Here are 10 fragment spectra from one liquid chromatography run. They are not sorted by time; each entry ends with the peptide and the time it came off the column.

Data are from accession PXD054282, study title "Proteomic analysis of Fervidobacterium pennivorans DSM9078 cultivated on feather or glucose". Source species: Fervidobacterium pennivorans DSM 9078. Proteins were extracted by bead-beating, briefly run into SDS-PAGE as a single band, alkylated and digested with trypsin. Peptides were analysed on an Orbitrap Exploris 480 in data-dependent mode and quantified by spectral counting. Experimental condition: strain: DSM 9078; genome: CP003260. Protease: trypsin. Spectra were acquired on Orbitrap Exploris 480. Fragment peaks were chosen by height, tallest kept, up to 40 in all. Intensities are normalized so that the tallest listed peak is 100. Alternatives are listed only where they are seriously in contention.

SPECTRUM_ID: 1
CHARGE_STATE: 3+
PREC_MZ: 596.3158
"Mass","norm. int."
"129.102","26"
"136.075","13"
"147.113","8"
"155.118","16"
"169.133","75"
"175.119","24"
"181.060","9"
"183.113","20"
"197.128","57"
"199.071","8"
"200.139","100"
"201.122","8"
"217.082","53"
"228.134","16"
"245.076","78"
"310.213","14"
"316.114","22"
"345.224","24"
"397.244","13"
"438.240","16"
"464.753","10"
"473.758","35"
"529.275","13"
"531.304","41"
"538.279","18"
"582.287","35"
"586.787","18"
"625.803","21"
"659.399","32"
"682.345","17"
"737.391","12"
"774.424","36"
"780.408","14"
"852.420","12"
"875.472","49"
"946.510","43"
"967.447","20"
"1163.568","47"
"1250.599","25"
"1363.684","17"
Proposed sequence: NLPVLSPVDDEGRFTK
Estimated confidence: 99%
Could also be: none
Interpreted peaks: y1-18 = 129.102, y1 = 147.113, a2 = 200.139, b2 = 228.134, internal LPV = 310.213, internal PVLS = 397.244, y10^2 = 582.287, y11^2 = 625.803, y12^2 = 682.345, y6 = 737.391, y14^2 = 780.408, y7 = 852.420, y8 = 967.447, y10 = 1163.568, y11 = 1250.599, y12 = 1363.684
Eluted at 63.3 min

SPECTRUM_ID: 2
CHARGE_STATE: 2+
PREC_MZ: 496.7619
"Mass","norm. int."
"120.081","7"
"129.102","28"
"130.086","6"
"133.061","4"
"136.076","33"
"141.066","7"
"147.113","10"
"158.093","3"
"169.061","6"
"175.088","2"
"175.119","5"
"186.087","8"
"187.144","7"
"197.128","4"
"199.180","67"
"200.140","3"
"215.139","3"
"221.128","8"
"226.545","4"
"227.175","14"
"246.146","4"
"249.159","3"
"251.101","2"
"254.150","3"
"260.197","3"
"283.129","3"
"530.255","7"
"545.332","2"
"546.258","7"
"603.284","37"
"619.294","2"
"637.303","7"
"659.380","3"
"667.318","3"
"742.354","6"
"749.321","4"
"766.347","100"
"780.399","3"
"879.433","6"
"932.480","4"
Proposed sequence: LIYGGNARE
Estimated confidence: 99%
Could also be: none
Interpreted peaks: Y immonium = 136.076, internal NA-28 = 158.093, internal NA = 186.087, a2 = 199.180, b2 = 227.175, y5 = 546.258, y6 = 603.284, y7-17 = 749.321, y7 = 766.347, y8 = 879.433
Eluted at 26.6 min

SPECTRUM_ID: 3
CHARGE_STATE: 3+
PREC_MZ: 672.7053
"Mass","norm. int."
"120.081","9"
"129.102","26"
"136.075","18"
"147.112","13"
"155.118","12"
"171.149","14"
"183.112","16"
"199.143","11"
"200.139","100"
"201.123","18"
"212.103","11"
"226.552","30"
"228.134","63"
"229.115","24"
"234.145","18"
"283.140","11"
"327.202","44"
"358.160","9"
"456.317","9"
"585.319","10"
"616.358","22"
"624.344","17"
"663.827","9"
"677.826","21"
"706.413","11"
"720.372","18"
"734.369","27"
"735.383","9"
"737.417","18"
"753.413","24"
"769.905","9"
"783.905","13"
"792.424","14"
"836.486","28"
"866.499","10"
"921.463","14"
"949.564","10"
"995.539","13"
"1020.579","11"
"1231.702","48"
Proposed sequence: NLVVEETPNAIVIFKDSK
Estimated confidence: 99%
Could also be: none
Interpreted peaks: F immonium = 120.081, y1-18 = 129.102, y1 = 147.112, internal VV-28 = 171.149, internal VV = 199.143, a2 = 200.139, internal PN = 212.103, b2 = 228.134, y2 = 234.145, internal PNA = 283.140, b3 = 327.202, internal VEE = 358.160, y11^2 = 616.358, y6 = 737.417, y7 = 836.486, y8 = 949.564, y11 = 1231.702
Eluted at 75.2 min

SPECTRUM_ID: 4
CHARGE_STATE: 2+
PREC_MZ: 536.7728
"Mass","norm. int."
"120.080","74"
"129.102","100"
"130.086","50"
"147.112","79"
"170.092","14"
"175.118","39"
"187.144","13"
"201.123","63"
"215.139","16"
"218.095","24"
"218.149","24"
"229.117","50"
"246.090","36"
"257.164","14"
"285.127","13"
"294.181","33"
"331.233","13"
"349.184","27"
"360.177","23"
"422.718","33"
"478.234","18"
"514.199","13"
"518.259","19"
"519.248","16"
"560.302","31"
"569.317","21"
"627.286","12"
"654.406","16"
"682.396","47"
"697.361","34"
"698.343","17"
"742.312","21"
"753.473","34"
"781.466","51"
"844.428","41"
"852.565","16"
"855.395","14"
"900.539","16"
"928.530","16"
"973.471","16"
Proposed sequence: VEFHNDLAK
Estimated confidence: 99%
Could also be: none
Interpreted peaks: F immonium = 120.080, y1-18 = 129.102, y1-17 = 130.086, y1 = 147.112, a2 = 201.123, y2 = 218.149, b2 = 229.117, y3 = 331.233, y6^2 = 349.184, y7^2 = 422.718, y8-18^2 = 478.234, internal FHND = 514.199, y5 = 560.302, b5 = 627.286, y6 = 697.361, b6 = 742.312, y7 = 844.428, b7 = 855.395, y8 = 973.471
Eluted at 30.7 min

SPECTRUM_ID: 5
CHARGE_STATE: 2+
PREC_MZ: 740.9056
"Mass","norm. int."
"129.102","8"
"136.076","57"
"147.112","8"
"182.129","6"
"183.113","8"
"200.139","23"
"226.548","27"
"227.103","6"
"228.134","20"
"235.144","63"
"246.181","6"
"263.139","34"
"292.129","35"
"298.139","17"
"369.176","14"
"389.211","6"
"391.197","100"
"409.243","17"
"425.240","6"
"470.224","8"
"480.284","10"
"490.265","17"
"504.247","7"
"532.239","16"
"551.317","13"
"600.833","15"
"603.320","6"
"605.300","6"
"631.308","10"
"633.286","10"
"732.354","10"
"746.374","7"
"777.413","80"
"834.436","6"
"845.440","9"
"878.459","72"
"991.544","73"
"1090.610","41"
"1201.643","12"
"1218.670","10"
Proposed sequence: VYQVITPEAAYVK
Estimated confidence: 99%
Could also be: none
Interpreted peaks: y1-18 = 129.102, Y immonium = 136.076, y1 = 147.112, internal QV-28 = 200.139, internal PE = 227.103, internal QV = 228.134, a2 = 235.144, y2 = 246.181, b2 = 263.139, internal YQ = 292.129, internal PEA = 298.139, internal PEAA = 369.176, y7^2 = 389.211, b3 = 391.197, y3 = 409.243, y4 = 480.284, b4 = 490.265, internal PEAAY = 532.239, y5 = 551.317, y11-18^2 = 600.833, internal PEAAYV = 631.308, y7 = 777.413, y8 = 878.459, y9 = 991.544, y10 = 1090.610, y11-17 = 1201.643, y11 = 1218.670
Eluted at 61.2 min

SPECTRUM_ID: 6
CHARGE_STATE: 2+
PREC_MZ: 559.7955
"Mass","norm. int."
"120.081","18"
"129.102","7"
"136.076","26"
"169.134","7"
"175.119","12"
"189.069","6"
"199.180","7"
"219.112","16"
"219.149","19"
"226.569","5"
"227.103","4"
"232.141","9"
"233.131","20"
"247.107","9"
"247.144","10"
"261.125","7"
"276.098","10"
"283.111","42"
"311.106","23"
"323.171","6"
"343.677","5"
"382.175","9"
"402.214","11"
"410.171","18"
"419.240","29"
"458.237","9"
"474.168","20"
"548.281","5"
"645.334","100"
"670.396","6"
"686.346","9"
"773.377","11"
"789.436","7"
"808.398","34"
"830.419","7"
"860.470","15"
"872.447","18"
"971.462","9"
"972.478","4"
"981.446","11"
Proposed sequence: FVVSPIEDGR
Estimated confidence: 99%
Could also be: none
Interpreted peaks: F immonium = 120.081, y1 = 175.119, a2 = 219.149, y2 = 232.141, b2 = 247.144, y6^2 = 343.677, y6 = 686.346, y7 = 773.377, y8 = 872.447
Eluted at 53.1 min

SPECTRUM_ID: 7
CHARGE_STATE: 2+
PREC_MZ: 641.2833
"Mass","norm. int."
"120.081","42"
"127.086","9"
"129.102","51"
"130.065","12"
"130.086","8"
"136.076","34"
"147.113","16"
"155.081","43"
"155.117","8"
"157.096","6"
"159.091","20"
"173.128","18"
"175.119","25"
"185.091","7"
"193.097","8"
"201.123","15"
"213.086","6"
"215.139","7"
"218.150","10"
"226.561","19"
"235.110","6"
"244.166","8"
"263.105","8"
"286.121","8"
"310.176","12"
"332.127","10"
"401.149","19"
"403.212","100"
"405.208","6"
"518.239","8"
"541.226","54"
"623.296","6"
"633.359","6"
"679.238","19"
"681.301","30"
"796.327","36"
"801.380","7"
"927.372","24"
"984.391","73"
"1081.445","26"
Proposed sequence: LSPGMDYDPMR
Estimated confidence: 99%
Could also be: none
Interpreted peaks: internal PG-28 = 127.086, Y immonium = 136.076, internal PG = 155.081, internal SP-28 = 157.096, a2 = 173.128, y1 = 175.119, internal SP = 185.091, b2 = 201.123, internal DP = 213.086, internal PGM = 286.121, internal PGMD = 401.149, y3 = 403.212, y4 = 518.239, y9^2 = 541.226, internal PGMDYD = 679.238, y5 = 681.301, y6 = 796.327, y7 = 927.372, y8 = 984.391, y9 = 1081.445
Eluted at 56.9 min

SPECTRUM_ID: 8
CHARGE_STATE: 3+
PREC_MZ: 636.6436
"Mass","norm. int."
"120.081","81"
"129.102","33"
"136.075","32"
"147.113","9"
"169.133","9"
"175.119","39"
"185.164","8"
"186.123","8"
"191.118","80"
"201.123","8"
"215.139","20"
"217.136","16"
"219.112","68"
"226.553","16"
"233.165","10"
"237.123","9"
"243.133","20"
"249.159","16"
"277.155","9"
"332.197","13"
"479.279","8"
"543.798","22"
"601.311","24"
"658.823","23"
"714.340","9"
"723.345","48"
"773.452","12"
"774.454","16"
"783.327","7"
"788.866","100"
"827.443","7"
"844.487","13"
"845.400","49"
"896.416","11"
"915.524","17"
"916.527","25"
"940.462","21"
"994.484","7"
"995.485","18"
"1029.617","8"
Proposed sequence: AFIMEDDELEAVRVDR
Estimated confidence: 99%
Could also be: none
Interpreted peaks: F immonium = 120.081, y1 = 175.119, a2 = 191.118, internal EL-28 = 215.139, b2 = 219.112, internal EL = 243.133, b3 = 332.197, y8^2 = 479.279, y9^2 = 543.798, y10^2 = 601.311, y11^2 = 658.823, y12-18^2 = 714.340, y12^2 = 723.345, y13^2 = 788.866, y7-17 = 827.443, y14^2 = 845.400
Eluted at 71.5 min

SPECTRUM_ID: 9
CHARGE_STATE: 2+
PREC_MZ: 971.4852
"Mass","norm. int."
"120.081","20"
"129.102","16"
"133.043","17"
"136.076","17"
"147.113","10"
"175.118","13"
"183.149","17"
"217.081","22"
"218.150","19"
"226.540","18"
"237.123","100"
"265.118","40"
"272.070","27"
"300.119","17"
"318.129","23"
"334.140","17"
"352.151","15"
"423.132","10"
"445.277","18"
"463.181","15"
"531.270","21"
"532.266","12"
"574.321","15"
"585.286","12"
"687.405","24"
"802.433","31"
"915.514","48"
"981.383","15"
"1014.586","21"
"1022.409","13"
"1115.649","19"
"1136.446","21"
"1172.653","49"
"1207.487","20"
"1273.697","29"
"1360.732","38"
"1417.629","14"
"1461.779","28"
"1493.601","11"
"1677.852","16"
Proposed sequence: TYSETSTGTVIDLENIAK
Estimated confidence: 99%
Could also be: none
Interpreted peaks: y1-18 = 129.102, Y immonium = 136.076, y1 = 147.113, internal SE = 217.081, y2 = 218.150, a2 = 237.123, b2 = 265.118, internal SET-18 = 300.119, internal SET = 318.129, b3-18 = 334.140, b3 = 352.151, y4 = 445.277, b4-18 = 463.181, y5 = 574.321, y6 = 687.405, y7 = 802.433, y8 = 915.514, y9 = 1014.586, y11 = 1172.653, y12 = 1273.697, y13 = 1360.732, y14 = 1461.779, y16 = 1677.852
Eluted at 75.4 min

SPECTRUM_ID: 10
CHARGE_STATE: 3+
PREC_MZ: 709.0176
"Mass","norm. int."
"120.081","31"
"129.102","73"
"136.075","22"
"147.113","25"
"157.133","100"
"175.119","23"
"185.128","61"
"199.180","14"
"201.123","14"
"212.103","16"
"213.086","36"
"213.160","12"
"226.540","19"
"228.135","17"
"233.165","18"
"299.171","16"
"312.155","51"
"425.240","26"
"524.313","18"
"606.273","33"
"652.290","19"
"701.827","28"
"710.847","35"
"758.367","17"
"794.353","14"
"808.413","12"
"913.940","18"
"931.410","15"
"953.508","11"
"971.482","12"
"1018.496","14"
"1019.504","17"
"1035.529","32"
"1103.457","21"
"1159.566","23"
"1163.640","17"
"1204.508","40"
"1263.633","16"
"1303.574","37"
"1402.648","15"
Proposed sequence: ALNPDVLVVTGDHSTPC(+57.02)AMK
Estimated confidence: 99%
Could also be: none
Interpreted peaks: y1-18 = 129.102, y1 = 147.113, a2 = 157.133, b2 = 185.128, internal VT = 201.123, internal NP = 212.103, internal PD = 213.086, internal VL = 213.160, internal LN = 228.135, b3 = 299.171, internal PDV = 312.155, internal PDVL = 425.240, y5 = 606.273, y12^2 = 652.290, y13^2 = 701.827, y14^2 = 758.367, y7 = 794.353, y17^2 = 913.940, y8 = 931.410, y19-18^2 = 1018.496, y10 = 1103.457, y11 = 1204.508, y12 = 1303.574, y13 = 1402.648
Eluted at 62.5 min